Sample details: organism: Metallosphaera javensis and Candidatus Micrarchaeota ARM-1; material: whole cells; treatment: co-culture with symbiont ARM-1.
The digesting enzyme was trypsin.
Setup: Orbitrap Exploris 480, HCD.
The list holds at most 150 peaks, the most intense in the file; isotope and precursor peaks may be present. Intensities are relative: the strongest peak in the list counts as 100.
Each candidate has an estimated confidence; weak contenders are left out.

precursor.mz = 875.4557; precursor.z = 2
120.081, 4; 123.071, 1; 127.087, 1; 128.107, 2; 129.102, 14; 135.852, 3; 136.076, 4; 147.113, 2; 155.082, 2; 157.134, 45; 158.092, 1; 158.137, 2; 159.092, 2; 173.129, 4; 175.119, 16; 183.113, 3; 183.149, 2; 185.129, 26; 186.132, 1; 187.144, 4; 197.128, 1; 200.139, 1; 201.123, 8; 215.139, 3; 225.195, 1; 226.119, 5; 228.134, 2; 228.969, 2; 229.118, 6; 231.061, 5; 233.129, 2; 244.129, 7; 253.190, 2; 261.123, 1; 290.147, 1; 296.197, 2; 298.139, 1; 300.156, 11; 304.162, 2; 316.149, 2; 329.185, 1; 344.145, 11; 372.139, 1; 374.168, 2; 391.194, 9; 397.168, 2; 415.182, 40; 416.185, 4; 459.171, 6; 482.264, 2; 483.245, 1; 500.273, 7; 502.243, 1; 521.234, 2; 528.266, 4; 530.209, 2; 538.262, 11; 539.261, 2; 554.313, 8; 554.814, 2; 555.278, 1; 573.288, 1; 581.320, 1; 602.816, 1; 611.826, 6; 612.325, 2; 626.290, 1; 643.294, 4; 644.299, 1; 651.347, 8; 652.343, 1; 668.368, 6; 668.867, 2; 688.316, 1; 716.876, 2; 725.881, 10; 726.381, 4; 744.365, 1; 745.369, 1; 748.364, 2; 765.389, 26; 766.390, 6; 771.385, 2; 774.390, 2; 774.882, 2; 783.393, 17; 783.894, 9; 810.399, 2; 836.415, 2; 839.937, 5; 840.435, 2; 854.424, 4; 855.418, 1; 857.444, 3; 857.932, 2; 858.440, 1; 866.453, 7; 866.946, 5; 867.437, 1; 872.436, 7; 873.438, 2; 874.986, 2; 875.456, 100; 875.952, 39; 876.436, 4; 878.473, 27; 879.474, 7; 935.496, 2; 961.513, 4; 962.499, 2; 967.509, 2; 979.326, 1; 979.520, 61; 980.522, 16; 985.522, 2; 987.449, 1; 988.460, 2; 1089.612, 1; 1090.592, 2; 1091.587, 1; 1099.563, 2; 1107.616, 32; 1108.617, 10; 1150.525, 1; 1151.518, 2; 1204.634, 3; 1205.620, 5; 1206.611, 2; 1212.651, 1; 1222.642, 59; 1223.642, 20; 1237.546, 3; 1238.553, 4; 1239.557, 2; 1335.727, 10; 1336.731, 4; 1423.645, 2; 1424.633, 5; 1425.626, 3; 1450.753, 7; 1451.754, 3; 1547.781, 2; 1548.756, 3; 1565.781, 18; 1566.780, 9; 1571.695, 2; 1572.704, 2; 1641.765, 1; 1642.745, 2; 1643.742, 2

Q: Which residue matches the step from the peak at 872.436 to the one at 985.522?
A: Here the gap is 113.086, a match for leucine or isoleucine (L/I) with its residue mass of 113.084.

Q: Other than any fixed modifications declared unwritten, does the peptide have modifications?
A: No reportable modification.

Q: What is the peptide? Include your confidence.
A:
  AIDDIDKTINLFSER (99%)

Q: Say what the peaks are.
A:
ion	m/z
y1+	175.12
y2+	304.16
y3+	391.19
y4+	538.26
y5+	651.35
y6+	765.39
y7+	878.47
y8+	979.52
y9+	1107.62
y9++	554.31
y10+	1222.64
y10++	611.83
y11+	1335.73
y11++	668.37
y12+	1450.75
y12++	725.88
y13+	1565.78
y13++	783.39
y14++	839.94
b2+	185.13
b3+	300.16
b4+	415.18
b5+	528.27
b6+	643.29
b7+	771.39
b8+	872.44
b9+	985.52
b10+	1099.56
b11+	1212.65
y1-NH3+	158.09
y3-NH3+	374.17
y4-NH3+	521.23
y6-NH3+	748.36
y8-H2O+	961.51
y8-NH3+	962.50
y9-H2O+	1089.61
y9-NH3+	1090.59
y10-H2O+	1204.63
y10-NH3+	1205.62
y10-H2O++	602.82
y12-H2O++	716.88
y13-H2O+	1547.78
y13-NH3+	1548.76
y13-H2O++	774.39
y13-NH3++	774.88
b4-H2O+	397.17
b8-H2O+	854.42
b9-H2O+	967.51
a2+	157.13
a5+	500.27
parent-H2O++	866.45
parent++	875.46
int. TI-CO	187.14
int. TI-H2O	197.13
int. IN-CO	200.14
int. ID-CO	201.12
int. TI	215.14
int. IN	228.13
int. ID	229.12
int. DD	231.06
int. DK	244.13
int. TIN	329.19
int. IDD	344.15
int. DDID	459.17
F immonium	120.08
a2+ 13C	158.14
b2+ 13C	186.13
b4+ 13C	416.19
y4+ 13C	539.26
y9++ 13C	554.81
y10++ 13C	612.33
b6+ 13C	644.30
y11++ 13C	668.87
y12++ 13C	726.38
y6+ 13C	766.39
y13++ 13C	783.89
y14++ 13C	840.44
b8+ 13C	873.44
parent++ 13C	875.95
y7+ 13C	879.47
y8+ 13C	980.52
y9-NH3+ 13C	1091.59
y9+ 13C	1108.62
y10+ 13C	1223.64
y11+ 13C	1336.73
y12+ 13C	1451.75
y13+ 13C	1566.78

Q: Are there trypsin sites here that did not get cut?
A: 1, located after K7.

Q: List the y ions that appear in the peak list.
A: y1, y2, y3, y4, y5, y6, y7, y8, y9, y10, y11, y12, y13 and y14.

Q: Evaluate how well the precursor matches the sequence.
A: m/z calculated: 875.4545. Resulting error: +1.4 ppm.

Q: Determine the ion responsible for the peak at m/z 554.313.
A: m/z 554.313 represents y9++, namely the last 9 residues (KTINLFSER), charge 2+.